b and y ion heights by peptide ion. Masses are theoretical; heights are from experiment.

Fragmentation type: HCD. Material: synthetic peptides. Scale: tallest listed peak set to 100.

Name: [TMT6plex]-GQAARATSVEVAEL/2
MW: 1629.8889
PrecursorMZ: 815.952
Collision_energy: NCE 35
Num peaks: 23
132.102 2 y1
261.145 2 y2
287.192 3 b1
332.182 2 y3
415.250 3 b2
443.259 1 b7++
486.287 3 b3
486.775 5 b8++
536.309 7 b9++
557.324 2 b4
600.830 100 b10++
650.365 48 b11++
685.883 45 b12++
750.404 37 b13++
847.441 2 y8
972.542 2 b8
1071.611 2 b9
1145.616 1 y11
1200.653 13 b10
1216.653 1 y12
1299.722 3 b11
1344.712 1 y13
1370.759 3 b12

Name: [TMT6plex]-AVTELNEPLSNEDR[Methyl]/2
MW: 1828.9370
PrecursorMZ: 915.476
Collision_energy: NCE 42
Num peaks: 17
189.135 81 y1
301.207 100 b1
304.162 24 y2
400.276 46 b2
501.323 24 b3
547.247 8 y4
630.366 62 b4
634.279 8 y5
743.450 26 b5
844.416 39 y7
857.493 28 b6
973.458 5 y8
986.536 22 b7
1087.501 8 y9
1200.585 5 y10
1329.628 5 y11
1430.676 8 y12

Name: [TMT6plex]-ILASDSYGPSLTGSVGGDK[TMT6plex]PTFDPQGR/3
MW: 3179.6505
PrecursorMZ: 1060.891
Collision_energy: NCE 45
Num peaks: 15
175.119 10 y1
232.140 5 y2
343.254 31 b1
360.199 2 y3
456.338 20 b2
457.252 100 y4
527.375 12 b3
614.407 4 b4
637.856 1 y9++
729.434 23 b5
816.466 13 b6
917.448 3 y8
979.530 4 b7
1036.551 7 b8
1274.705 2 y9

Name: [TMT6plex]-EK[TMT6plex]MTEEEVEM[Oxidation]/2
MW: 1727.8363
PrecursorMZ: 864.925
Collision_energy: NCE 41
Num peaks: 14
166.053 26 y1
295.096 4 y2
359.213 11 b1
539.304 41 b5++
603.826 84 b6++
668.347 100 b7++
716.471 8 b2
717.881 11 b8++
782.402 4 b9++
847.511 4 b3
948.559 3 b4
1077.601 7 b5
1206.644 8 b6
1335.687 6 b7

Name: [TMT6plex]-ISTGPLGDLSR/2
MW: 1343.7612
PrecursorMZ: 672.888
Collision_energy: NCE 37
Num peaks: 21
175.119 43 y1
262.151 7 y2
343.254 43 b1
375.235 100 y3
379.214 1 y7++
430.286 22 b2
490.262 4 y4
531.334 16 b3
547.283 6 y5
588.355 43 b4
660.367 2 y6
685.408 2 b5
757.420 12 y7
798.492 12 b6
814.442 21 y8
855.514 7 b7
915.489 17 y9
970.541 78 b8
1002.521 72 y10
1083.625 8 b9
1170.657 12 b10